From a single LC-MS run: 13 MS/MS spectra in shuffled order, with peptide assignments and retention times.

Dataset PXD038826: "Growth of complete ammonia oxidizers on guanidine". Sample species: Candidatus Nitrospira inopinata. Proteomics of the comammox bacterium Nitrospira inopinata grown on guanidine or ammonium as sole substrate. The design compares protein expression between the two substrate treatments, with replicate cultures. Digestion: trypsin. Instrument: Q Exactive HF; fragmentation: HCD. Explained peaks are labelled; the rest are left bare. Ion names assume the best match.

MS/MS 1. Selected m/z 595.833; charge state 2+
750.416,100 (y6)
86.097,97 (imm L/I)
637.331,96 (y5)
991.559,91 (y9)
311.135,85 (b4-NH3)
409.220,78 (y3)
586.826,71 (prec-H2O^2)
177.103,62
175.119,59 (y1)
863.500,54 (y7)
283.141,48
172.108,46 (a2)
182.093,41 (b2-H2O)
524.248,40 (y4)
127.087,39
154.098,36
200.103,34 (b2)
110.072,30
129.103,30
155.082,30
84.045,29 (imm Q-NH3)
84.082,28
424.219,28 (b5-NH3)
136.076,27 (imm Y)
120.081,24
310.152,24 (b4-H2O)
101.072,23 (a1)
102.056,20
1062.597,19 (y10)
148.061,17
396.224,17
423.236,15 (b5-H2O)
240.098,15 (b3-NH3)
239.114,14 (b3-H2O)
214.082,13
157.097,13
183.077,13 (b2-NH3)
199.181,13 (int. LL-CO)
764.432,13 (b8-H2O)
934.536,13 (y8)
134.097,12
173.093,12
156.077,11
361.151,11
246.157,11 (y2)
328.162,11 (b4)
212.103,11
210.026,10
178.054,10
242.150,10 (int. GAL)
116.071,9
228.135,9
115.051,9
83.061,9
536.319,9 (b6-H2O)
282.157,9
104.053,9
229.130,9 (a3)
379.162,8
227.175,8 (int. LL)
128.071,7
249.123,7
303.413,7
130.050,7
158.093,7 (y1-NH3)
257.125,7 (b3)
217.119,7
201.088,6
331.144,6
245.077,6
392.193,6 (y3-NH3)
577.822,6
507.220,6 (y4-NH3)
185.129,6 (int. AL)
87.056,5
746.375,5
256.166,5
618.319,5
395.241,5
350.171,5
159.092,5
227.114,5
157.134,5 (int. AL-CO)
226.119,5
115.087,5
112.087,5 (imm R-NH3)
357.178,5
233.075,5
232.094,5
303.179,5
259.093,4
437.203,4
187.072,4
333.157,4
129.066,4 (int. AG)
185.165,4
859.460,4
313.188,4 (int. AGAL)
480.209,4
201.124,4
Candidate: QAGALLLDYAR
Match confidence: firm, 99%
Not ruled out: none
Retention time: 39.8 min

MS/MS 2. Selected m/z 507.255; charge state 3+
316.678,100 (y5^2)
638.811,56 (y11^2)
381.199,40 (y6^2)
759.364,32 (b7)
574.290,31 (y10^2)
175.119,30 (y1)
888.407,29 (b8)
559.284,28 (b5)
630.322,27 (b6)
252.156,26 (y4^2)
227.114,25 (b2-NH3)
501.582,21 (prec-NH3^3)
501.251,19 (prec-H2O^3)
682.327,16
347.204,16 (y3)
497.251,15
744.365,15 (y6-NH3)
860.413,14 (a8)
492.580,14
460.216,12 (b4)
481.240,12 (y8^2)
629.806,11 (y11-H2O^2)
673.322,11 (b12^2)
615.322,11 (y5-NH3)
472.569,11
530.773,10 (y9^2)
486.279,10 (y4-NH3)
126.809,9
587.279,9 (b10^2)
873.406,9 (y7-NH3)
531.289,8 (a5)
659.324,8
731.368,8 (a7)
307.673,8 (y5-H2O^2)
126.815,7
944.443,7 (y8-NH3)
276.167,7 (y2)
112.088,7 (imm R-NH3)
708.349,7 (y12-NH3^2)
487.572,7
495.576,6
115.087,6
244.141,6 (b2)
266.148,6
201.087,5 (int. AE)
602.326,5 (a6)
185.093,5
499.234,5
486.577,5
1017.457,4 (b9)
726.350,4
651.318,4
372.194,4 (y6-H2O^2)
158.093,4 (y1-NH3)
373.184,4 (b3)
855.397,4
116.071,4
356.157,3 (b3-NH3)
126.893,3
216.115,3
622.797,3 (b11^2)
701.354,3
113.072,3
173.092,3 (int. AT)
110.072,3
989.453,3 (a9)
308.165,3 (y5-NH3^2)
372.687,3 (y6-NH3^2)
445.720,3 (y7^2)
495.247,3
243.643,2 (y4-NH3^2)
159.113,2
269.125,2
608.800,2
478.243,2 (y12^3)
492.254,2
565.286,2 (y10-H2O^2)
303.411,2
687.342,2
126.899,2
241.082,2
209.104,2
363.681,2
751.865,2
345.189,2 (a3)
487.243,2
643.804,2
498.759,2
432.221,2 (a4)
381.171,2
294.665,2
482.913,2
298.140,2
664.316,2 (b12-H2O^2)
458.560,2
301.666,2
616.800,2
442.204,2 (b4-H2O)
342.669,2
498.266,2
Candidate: SRESVAEEERATR
Match confidence: firm, 99%
Not ruled out: none
Retention time: 9.5 min

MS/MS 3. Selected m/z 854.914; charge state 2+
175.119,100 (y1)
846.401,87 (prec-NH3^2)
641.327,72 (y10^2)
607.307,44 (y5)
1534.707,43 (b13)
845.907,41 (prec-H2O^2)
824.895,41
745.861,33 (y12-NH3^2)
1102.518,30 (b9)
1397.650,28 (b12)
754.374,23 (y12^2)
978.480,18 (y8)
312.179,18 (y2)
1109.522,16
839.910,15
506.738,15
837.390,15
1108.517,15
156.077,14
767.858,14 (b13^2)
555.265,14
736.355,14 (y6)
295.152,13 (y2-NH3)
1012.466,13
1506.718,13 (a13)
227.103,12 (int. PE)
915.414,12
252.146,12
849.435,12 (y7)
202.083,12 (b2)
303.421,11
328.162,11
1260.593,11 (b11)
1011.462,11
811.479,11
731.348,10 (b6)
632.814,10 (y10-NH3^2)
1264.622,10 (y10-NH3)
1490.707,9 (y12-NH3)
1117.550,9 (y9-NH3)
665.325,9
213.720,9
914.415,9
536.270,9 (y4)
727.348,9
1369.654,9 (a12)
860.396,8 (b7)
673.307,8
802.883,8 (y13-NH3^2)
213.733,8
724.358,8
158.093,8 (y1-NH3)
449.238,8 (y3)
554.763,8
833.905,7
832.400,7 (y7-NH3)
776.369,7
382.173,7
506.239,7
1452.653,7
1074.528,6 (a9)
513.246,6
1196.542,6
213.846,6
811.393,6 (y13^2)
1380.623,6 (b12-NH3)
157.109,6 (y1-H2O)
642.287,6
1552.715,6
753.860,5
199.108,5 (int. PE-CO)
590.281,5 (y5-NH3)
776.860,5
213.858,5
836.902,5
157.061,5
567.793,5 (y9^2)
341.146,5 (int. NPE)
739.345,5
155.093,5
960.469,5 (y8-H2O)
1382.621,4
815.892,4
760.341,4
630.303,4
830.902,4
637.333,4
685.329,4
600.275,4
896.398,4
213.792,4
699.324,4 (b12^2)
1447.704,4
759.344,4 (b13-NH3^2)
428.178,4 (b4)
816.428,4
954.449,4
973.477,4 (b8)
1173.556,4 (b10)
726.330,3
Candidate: SNPEFRELEASHHR
Match confidence: firm, 99%
Not ruled out: none
Retention time: 14.0 min

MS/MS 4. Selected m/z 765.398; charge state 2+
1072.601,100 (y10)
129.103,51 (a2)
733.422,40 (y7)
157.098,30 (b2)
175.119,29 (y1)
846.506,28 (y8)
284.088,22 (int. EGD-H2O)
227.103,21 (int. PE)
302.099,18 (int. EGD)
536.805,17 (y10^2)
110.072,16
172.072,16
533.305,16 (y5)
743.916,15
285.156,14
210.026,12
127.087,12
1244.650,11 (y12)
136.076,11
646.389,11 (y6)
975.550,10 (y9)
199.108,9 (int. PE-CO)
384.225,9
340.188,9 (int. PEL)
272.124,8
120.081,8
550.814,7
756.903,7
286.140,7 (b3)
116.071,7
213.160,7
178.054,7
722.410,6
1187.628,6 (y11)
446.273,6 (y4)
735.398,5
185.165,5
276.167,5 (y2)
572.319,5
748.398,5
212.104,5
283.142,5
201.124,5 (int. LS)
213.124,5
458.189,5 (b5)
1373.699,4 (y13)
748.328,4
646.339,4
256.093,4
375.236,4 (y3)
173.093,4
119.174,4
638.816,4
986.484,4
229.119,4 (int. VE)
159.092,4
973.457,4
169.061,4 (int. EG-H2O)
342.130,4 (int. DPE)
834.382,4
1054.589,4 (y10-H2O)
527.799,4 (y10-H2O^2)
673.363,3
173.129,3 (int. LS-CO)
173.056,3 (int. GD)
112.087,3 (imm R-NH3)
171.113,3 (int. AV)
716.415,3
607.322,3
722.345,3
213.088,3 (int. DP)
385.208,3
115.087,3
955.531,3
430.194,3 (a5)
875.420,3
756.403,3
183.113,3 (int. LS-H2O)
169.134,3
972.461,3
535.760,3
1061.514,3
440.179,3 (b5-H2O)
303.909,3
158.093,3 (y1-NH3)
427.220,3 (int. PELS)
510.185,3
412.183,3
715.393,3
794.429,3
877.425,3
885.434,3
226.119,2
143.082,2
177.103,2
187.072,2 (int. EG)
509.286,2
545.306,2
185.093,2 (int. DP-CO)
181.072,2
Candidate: GVEGDPELSLSAVTR
Match confidence: firm, 99%
Not ruled out: none
Retention time: 39.5 min

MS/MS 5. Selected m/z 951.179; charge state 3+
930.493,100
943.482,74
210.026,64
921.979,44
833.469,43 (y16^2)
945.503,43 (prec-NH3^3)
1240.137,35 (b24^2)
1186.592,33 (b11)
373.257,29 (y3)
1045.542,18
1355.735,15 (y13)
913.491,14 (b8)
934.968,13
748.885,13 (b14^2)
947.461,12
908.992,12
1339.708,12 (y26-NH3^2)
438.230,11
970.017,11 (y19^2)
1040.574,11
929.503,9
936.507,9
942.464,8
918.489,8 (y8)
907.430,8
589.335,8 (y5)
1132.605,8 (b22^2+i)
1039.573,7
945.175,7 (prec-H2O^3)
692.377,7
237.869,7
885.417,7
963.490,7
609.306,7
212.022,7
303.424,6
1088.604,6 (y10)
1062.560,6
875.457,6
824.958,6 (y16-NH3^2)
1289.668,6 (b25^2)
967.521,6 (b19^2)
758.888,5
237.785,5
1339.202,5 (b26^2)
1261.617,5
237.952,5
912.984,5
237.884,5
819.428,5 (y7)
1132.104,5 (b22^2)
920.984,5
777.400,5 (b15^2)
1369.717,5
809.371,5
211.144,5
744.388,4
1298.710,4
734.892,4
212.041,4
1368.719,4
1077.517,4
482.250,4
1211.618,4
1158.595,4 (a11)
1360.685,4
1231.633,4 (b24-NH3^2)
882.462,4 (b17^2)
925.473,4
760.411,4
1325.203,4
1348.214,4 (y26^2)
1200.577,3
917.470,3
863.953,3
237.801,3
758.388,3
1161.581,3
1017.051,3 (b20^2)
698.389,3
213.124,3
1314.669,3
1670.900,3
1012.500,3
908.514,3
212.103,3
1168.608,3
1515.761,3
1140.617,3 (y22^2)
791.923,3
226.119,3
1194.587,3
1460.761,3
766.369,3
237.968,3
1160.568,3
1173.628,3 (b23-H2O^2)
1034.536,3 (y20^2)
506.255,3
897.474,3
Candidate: RVGC[Carbamidomethyl]VLVESGEPGRGPIGIVTETDVVR
Match confidence: firm, 99%
Not ruled out: none
Retention time: 41.2 min

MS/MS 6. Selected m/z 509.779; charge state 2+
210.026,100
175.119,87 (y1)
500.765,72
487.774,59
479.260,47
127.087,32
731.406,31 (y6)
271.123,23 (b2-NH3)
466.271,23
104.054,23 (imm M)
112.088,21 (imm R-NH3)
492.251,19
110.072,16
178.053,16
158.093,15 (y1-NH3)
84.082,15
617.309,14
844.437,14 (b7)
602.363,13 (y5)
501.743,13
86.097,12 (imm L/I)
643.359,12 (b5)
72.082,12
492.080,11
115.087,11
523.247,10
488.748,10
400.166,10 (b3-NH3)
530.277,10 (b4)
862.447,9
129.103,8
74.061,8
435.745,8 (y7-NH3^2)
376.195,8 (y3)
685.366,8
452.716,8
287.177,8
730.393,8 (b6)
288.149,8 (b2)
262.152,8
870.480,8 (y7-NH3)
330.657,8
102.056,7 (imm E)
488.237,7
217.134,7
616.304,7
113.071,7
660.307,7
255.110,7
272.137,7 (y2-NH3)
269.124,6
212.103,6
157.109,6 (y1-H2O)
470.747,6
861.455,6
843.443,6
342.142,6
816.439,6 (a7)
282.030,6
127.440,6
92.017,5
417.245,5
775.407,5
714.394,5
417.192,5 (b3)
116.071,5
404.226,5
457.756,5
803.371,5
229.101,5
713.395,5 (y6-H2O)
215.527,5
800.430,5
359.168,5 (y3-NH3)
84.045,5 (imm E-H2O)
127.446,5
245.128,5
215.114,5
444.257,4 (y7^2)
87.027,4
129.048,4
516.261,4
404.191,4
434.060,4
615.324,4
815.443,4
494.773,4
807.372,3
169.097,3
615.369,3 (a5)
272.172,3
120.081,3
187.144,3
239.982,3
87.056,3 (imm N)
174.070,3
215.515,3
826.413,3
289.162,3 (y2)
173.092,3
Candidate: MREILSNR
Match confidence: firm, 99%
Not ruled out: none
Retention time: 13.7 min

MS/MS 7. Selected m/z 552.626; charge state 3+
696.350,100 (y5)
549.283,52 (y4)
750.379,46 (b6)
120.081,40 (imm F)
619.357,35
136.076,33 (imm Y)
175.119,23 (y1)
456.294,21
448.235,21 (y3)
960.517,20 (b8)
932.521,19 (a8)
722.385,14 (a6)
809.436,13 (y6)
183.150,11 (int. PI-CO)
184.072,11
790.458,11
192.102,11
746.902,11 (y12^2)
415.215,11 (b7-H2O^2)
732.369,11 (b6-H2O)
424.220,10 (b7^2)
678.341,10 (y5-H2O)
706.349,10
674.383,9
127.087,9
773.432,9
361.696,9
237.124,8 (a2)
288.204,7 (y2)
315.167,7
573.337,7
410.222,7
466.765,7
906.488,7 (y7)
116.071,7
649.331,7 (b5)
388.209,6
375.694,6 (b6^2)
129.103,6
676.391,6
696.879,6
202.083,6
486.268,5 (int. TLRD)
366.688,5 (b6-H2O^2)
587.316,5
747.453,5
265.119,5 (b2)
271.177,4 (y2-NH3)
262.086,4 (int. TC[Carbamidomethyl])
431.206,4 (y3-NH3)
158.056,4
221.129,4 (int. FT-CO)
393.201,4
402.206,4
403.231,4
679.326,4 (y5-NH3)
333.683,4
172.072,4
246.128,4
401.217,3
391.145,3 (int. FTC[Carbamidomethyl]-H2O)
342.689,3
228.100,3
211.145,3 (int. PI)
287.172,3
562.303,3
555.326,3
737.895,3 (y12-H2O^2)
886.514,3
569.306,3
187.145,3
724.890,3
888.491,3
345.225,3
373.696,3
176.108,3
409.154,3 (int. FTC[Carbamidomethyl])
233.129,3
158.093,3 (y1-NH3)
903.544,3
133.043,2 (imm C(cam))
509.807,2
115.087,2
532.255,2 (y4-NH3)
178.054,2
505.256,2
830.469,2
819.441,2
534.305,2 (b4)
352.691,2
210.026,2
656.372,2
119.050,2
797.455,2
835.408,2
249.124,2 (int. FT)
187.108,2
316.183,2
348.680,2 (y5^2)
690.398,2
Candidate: YTLRDTPIFTC[Carbamidomethyl]IR
Match confidence: firm, 99%
Not ruled out: none
Retention time: 41.5 min

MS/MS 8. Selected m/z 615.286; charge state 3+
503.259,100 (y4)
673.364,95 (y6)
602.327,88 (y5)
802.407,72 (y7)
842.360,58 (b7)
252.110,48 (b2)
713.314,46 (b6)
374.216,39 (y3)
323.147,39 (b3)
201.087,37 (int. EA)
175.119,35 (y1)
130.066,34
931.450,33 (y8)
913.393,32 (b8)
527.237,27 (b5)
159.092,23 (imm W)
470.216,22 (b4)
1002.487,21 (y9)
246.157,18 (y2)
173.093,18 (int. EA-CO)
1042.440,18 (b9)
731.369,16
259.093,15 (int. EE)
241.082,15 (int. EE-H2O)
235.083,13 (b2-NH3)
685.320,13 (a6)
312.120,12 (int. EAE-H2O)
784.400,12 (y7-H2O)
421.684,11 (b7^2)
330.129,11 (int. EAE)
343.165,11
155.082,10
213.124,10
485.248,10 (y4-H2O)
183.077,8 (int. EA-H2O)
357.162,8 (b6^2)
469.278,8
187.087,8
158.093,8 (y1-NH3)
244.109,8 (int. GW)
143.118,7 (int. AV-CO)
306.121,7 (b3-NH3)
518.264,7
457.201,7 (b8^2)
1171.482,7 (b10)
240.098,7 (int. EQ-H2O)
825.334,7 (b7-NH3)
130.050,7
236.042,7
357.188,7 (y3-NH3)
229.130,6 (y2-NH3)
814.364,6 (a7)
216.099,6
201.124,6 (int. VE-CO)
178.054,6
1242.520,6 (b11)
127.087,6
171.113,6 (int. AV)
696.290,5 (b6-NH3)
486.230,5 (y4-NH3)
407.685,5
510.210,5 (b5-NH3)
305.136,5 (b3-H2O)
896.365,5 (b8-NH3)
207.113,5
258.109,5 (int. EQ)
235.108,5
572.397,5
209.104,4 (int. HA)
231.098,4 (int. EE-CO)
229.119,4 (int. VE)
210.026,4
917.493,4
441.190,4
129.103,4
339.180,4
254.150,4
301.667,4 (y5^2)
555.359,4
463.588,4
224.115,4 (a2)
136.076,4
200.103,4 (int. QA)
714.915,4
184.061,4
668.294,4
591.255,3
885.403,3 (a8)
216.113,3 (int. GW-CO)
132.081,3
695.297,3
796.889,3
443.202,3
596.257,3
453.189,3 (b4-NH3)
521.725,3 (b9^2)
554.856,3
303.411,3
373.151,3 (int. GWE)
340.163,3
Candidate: NHAFGWEAEEAVEQAR
Match confidence: firm, 99%
Not ruled out: none
Retention time: 34.1 min

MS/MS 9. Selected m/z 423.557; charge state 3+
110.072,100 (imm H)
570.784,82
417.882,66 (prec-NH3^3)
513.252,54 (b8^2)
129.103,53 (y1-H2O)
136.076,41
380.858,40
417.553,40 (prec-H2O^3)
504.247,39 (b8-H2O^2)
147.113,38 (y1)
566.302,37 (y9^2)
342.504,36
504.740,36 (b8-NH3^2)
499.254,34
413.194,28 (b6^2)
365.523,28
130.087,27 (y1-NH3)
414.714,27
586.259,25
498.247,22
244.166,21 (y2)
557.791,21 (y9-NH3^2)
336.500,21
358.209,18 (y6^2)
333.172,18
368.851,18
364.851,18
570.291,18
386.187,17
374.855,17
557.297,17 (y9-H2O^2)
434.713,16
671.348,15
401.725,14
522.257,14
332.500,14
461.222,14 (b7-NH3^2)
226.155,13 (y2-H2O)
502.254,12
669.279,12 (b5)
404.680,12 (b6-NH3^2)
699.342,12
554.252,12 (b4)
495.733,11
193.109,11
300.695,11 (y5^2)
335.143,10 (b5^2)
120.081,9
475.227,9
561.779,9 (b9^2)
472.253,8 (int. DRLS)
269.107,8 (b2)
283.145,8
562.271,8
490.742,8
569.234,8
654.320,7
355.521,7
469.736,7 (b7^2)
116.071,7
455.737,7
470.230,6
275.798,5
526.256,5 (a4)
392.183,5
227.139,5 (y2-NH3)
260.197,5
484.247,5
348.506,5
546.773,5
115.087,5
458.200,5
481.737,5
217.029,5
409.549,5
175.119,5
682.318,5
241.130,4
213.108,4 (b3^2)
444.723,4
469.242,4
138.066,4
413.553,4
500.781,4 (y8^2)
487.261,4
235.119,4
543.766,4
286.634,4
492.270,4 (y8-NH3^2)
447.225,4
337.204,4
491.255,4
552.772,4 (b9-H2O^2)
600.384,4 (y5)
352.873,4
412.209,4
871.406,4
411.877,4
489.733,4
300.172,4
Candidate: HMREDRLSPK
Match confidence: firm, 99%
Not ruled out: none
Retention time: 9.5 min

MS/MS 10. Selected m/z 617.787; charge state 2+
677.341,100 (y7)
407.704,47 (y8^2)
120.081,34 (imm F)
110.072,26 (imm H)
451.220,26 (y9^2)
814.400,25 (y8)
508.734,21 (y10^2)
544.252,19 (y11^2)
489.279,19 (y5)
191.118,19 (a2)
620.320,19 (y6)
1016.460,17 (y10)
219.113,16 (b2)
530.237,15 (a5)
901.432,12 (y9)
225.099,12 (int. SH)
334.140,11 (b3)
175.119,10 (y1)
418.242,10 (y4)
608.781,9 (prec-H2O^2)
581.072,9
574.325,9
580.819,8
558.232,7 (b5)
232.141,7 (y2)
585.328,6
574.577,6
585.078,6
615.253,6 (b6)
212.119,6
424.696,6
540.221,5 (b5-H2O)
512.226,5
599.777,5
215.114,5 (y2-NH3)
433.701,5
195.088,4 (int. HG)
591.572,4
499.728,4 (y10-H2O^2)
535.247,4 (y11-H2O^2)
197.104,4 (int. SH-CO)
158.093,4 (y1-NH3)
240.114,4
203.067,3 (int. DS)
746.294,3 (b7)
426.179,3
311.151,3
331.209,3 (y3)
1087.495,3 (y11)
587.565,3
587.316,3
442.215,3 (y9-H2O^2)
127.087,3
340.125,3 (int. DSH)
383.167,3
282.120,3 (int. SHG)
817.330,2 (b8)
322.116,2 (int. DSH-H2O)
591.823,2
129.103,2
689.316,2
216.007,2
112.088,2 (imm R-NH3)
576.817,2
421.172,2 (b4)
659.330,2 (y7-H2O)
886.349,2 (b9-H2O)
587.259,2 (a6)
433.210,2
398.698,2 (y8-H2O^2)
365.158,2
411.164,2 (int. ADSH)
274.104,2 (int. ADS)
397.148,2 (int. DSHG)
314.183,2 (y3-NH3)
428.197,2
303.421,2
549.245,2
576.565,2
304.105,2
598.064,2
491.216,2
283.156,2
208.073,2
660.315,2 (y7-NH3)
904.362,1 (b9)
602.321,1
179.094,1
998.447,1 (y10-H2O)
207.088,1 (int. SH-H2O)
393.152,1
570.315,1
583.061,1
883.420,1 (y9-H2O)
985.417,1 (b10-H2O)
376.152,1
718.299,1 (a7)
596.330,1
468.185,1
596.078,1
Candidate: FADSHGMASVGR
Match confidence: firm, 99%
Not ruled out: none
Retention time: 15.1 min

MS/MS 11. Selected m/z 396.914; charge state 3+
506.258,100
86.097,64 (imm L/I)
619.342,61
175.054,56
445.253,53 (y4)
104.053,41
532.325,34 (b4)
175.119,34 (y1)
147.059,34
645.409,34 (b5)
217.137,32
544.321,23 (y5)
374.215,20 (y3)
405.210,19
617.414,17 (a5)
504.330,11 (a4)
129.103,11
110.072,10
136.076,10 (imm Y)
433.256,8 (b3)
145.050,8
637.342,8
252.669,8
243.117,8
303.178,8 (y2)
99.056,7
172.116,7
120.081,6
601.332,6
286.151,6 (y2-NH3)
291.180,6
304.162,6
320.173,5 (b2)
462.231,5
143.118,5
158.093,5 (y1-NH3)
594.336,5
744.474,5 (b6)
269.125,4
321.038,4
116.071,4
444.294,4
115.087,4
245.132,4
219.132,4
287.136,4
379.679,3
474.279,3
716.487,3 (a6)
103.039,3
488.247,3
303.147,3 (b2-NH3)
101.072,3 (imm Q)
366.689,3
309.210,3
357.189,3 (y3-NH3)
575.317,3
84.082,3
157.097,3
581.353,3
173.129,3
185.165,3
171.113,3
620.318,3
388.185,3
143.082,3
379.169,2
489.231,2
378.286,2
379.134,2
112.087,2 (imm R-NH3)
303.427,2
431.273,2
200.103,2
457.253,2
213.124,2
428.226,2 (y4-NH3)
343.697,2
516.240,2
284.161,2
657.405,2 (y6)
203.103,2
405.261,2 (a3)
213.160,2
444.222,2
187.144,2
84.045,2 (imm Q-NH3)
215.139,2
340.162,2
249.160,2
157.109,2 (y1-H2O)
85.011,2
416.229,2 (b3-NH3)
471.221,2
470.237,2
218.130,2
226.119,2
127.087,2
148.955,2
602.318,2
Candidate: YRLVIVAAQR
Match confidence: firm, 99%
Not ruled out: none
Retention time: 24.4 min

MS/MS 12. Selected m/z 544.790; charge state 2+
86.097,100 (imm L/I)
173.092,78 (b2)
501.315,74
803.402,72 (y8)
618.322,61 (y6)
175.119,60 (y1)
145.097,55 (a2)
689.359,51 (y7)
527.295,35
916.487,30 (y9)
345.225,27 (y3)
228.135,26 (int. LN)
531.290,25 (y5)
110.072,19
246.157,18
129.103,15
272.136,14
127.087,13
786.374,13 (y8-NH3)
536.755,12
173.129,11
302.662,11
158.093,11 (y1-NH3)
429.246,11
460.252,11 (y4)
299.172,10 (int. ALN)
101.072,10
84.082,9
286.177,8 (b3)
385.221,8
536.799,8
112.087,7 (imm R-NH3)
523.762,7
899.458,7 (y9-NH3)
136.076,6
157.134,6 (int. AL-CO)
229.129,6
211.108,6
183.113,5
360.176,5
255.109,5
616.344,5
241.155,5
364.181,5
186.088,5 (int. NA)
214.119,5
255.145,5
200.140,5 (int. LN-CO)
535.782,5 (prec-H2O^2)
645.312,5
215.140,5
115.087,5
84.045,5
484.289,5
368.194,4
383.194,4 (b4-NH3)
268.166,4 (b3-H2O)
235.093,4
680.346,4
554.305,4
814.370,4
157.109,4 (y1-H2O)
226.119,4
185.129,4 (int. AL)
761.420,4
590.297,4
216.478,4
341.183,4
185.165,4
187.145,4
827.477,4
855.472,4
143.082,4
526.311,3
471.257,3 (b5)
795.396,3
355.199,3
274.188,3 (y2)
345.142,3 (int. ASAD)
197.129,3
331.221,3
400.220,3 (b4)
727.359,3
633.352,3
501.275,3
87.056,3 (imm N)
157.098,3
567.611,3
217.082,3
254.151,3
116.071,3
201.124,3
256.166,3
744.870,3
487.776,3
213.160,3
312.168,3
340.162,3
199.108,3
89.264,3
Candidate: TALNASADAVR
Match confidence: firm, 99%
Not ruled out: none
Retention time: 16.4 min

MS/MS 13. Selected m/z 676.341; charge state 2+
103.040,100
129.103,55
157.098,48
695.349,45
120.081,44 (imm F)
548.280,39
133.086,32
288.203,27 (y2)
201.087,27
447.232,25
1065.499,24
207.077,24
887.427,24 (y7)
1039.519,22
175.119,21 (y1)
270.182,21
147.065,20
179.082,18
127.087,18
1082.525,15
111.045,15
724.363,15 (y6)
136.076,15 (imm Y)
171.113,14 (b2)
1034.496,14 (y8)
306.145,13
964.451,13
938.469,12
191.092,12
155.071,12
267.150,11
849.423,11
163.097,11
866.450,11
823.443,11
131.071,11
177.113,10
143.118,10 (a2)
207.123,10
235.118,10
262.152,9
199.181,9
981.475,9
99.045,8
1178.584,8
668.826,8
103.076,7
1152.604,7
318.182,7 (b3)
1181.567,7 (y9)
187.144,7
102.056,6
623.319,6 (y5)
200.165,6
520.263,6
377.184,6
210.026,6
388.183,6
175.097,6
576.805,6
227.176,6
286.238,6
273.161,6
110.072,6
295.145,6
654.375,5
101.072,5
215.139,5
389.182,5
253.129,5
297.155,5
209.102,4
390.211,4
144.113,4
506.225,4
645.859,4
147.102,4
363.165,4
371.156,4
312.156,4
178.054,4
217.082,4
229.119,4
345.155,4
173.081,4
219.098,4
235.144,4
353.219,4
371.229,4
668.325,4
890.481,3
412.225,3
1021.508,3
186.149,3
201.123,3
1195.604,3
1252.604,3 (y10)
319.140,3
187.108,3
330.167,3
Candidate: VAFFYTYGDLR
Match confidence: firm, 99%
Not ruled out: none
Retention time: 53.2 min